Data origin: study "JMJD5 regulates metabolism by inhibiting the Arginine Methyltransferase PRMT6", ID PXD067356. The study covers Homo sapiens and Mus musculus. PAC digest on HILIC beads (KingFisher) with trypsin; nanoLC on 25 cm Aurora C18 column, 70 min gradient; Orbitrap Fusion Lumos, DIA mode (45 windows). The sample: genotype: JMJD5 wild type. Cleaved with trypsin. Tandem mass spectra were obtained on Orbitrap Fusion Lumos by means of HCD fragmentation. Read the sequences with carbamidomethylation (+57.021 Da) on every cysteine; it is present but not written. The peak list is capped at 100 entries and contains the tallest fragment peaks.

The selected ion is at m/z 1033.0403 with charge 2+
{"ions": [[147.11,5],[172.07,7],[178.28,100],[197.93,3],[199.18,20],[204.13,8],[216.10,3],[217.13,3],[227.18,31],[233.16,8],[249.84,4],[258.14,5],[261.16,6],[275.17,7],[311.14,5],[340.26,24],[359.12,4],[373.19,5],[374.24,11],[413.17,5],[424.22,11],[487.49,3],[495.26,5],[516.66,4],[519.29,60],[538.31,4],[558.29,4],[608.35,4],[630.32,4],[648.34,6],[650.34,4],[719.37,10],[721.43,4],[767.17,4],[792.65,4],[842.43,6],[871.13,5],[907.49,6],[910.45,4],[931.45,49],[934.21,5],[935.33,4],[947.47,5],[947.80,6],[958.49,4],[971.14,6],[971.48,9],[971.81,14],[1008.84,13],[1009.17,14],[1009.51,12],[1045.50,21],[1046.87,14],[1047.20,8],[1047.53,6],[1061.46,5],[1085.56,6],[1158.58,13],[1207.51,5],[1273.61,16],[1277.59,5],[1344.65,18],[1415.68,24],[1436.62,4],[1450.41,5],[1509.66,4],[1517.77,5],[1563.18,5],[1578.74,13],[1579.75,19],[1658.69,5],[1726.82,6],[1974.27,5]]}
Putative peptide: LLLFYAADLNPDAEPFQK (confidence 99%)
Modified residues: none | Theoretical neutral mass: 2064.0568 Da | Error: +4.5 ppm | Bonds covered: 14 of 17 | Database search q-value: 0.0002 | From protein: SUMO-interacting motif-containing protein 1 (SIMC1, Q8NDZ2) | Protein positions: 850-867 | Order taken from the database: P11-D12, P15-F16
Annotated peaks:
- y4, 519.29
- y8, 931.45
- b2, 227.18
- y13, 1415.68
- b3, 340.26
- y9, 1045.50
- a2, 199.18
- y14 iso1, 1579.75
- y12, 1344.65
- y11, 1273.61
- y14, 1578.74
- y10, 1158.58
- LLF internal, 374.24
- LFY internal, 424.22
- y6, 719.37
- LF-28 internal, 233.16
- y2, 275.17
- b8, 907.49
- y5, 648.34
- LF internal, 261.16
- PFQ internal, 373.19
- FY internal, 311.14
- LFYA internal, 495.26
- y1, 147.11
- y2-17, 258.14
- PDAE internal, 413.17
- b6, 721.43
- y5-18, 630.32